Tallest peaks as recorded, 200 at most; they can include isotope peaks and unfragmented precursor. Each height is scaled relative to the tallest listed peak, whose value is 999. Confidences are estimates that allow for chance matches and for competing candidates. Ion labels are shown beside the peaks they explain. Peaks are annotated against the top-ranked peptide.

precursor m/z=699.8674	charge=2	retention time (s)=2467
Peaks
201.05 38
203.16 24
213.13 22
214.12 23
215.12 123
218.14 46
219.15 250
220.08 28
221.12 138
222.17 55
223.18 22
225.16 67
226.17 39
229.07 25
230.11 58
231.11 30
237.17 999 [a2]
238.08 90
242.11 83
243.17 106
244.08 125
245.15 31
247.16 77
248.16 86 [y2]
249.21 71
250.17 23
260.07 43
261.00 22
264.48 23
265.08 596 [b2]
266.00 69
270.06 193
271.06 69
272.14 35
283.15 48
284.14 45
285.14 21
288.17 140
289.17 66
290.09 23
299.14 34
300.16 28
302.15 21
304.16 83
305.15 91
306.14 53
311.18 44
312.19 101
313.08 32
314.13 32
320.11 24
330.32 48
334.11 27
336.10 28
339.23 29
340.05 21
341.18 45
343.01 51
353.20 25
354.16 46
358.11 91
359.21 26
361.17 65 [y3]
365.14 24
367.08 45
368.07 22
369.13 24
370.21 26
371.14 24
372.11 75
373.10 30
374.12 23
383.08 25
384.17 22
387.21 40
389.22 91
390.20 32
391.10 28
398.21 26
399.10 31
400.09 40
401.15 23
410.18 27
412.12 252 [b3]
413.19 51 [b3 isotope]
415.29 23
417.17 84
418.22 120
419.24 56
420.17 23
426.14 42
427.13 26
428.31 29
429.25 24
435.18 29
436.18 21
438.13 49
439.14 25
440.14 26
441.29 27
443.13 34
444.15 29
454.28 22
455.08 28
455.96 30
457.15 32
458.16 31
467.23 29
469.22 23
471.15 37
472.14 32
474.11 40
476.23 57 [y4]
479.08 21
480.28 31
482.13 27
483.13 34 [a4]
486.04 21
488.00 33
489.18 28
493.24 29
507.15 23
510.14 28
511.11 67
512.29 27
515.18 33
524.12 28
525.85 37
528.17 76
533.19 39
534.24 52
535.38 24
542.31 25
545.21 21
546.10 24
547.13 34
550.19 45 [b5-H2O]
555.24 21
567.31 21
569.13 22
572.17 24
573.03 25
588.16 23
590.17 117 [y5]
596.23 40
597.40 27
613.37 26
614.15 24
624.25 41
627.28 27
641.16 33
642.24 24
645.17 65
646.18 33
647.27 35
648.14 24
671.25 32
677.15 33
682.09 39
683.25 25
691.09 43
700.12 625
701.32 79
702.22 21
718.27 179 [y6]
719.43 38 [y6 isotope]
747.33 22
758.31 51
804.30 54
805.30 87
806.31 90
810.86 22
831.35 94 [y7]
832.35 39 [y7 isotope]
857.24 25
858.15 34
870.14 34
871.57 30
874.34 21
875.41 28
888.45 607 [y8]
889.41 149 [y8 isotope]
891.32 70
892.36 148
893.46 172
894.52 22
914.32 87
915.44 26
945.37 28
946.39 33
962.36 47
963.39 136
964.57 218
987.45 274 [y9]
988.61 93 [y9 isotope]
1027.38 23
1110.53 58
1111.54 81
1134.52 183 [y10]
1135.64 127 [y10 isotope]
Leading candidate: TYFVGIQNDITK 0.99
Mods: none | Theoretical neutral mass: 1397.7191 Da | Bond coverage: 9 of 11 | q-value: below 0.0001 | Protein's organism: Bacillus subtilis | Observed mass: 1397.720 Da

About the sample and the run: The material is from Bacillus subtilis subsp. subtilis NCIB 3610 = ATCC 6051 = DSM 10. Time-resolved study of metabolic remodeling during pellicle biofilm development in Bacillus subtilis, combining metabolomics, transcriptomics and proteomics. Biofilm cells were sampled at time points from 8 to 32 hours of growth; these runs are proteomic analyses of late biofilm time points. Conditions of this sample: strain: NCIB 3610; material: pellicle biofilm cells; time: 28 h. Digested with trypsin. For these spectra the fragmentation method was HCD. Fragment tolerance: 0.5 m/z.